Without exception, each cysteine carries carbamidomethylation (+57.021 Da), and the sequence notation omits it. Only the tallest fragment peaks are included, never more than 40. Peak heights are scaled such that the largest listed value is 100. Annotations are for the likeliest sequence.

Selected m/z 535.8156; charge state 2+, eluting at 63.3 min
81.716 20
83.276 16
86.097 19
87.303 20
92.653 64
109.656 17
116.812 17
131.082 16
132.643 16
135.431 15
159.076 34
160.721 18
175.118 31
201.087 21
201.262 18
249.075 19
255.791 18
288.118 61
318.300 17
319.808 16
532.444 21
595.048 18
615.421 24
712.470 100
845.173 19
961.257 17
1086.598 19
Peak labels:
175.12  y_1 +R
615.42  y_5
712.47  y_6 +P
159.08  b_2 +TG
288.12  b_3 +E
131.08  a_2
201.09  int. EA
86.10  imm. L/I
Candidate: TGEAPTLLIR
Probability: 99%
Modified residues: none | Molecular formula: C47H83N13O15 | Share of listed intensity explained: 44% | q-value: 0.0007 | Stretches of unproven order: T1-G2, T6-I9

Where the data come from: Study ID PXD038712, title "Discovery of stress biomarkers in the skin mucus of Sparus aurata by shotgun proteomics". The biological source of the sample is Sparus aurata. Recorded for this sample: material: skin mucus; treatment: hypoxia. For digestion, trypsin was used. MS/MS acquired on Q Exactive.